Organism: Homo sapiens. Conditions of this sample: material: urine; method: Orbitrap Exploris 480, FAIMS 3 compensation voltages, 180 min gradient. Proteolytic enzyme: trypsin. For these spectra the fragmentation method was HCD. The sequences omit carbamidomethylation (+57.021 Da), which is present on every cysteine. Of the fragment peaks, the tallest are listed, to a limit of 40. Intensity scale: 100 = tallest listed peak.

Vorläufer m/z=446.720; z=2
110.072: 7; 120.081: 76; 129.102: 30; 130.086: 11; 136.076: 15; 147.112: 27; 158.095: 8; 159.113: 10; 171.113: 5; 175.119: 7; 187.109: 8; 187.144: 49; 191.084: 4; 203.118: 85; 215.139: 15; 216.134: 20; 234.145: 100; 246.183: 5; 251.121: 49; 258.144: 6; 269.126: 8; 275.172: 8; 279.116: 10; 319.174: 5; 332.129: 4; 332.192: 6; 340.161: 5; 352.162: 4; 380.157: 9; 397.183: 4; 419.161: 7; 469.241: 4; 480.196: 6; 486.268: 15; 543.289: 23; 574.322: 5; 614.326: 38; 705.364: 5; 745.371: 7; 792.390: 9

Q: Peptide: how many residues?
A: The peptide is 9 residues long.

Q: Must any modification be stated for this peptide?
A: No reportable modification.

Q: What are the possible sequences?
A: FMAGPGNAK [confident, 99%]

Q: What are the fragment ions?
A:
imm F 120.08
y1-H2O+ 129.10
y1-NH3+ 130.09
y1+ 147.11
a2+ 251.12
int(PGN) 269.13
b2+ 279.12
y3+ 332.19
int(PGNA) 340.16
y5-NH3+ 469.24
y5+ 486.27
y6+ 543.29
y7+ 614.33
y8+ 745.37

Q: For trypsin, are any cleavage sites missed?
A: There are none.